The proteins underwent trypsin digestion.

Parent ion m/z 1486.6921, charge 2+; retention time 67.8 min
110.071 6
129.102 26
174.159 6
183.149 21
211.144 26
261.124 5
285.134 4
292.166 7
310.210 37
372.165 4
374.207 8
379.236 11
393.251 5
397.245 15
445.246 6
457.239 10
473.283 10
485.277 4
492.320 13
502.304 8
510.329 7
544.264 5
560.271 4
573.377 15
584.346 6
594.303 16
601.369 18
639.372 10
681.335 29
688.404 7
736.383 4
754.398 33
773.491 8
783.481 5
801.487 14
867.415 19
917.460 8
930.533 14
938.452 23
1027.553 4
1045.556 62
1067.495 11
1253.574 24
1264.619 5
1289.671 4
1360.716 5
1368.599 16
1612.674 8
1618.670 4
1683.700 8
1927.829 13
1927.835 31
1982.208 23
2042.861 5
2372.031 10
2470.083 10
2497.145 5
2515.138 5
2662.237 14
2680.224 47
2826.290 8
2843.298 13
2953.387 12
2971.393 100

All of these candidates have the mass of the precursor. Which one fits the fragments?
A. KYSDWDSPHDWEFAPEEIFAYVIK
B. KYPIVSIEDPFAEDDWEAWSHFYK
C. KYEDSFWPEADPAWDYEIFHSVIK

Option B, KYPIVSIEDPFAEDDWEAWSHFYK. Matched b and y ions stand at 2 for A, 23 for B and 3 for C.

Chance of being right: 99%
Explained peaks: y3 +FYK (457.24), y4 +H (594.30), y5 +S (681.34), y6 +W (867.42), y7 +A (938.45), y8 +E (1067.50), y9 +W (1253.57), y10 +D (1368.60), y12 +ED (1612.67), y13 +A (1683.70), y15 +PF (1927.83), y16 +D (2042.86), y19 +SIE (2372.03), b2 +KY (292.17), b4 +PI (502.30), b5 +V (601.37), b6 +S (688.40), b7 +I (801.49), b8 +E (930.53), b9 +D (1045.56), b11 +PF (1289.67), b12 +A (1360.72), b23 (2826.29), y1-H2O (129.10), b4-NH3 (485.28), b5-NH3 (584.35), b7-H2O (783.48), b9-H2O (1027.55), b13-H2O++ (736.38), a5 (573.38), a7 (773.49), int(PI-CO) (183.15), int(PI) (211.14), int(YP) (261.12), int(HF) (285.13), int(PIV) (310.21), int(SHF) (372.17), int(YPI) (374.21), int(PIVS) (397.25), int(PIVSI) (510.33), int(PIVSIE) (639.37), H immonium (110.07)